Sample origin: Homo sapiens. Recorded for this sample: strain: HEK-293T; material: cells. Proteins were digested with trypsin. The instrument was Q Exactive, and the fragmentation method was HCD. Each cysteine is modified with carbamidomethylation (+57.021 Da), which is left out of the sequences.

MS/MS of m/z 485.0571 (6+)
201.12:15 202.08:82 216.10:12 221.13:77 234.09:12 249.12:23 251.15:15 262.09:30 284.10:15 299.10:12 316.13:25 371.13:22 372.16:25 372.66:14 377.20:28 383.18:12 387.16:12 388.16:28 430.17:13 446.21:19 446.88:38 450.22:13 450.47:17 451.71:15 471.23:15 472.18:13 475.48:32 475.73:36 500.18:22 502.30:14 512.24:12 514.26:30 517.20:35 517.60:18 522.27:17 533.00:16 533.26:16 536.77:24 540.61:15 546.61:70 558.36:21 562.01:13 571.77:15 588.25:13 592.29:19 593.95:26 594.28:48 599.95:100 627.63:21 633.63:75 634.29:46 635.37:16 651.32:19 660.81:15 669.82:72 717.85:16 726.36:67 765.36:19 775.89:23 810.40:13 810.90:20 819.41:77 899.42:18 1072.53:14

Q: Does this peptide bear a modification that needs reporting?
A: No modification to report.

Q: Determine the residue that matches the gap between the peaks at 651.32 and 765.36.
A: With a residue mass of 114.04, asparagine (N) matches the gap of 114.04.

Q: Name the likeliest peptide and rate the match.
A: SNWEAGNTFTCSVLHEGLHNHHTEK
Match confidence: 0.99

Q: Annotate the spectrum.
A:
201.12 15 unknown
202.08 82 b2
216.10 12 unknown
221.13 77 unknown
234.09 12 TC-CO internal
249.12 23 y4-NH3++
251.15 15 LH internal
262.09 30 TC internal
284.10 15 unknown
299.10 12 unknown
316.13 25 WE internal
371.13 22 b3-NH3
372.16 25 unknown
372.66 14 unknown
377.20 28 y3
383.18 12 y6++
387.16 12 WEA internal
388.16 28 b3
430.17 13 NWE internal
446.21 19 unknown
446.88 38 y11+++
450.22 13 unknown
450.47 17 unknown
451.71 15 y7++
471.23 15 unknown
472.18 13 unknown
475.48 32 unknown
475.73 36 unknown
500.18 22 b4-NH3
502.30 14 unknown
512.24 12 unknown
514.26 30 y4
517.20 35 b4
517.60 18 y13+++
522.27 17 unknown
533.00 16 unknown
533.26 16 unknown
536.77 24 y9++
540.61 15 unknown
546.61 70 y14+++
558.36 21 unknown
562.01 13 unknown
571.77 15 unknown
588.25 13 unknown
592.29 19 y10-H2O++
593.95 26 unknown
594.28 48 unknown
599.95 100 y15+++
627.63 21 unknown
633.63 75 y16+++
634.29 46 y5-NH3
635.37 16 unknown
651.32 19 y5
660.81 15 y11-H2O++
669.82 72 y11++
717.85 16 y12-NH3++
726.36 67 y12++
765.36 19 y6
775.89 23 y13++
810.40 13 y14-H2O++
810.90 20 y14-NH3++
819.41 77 y14++
899.42 18 y15++
1072.53 14 y9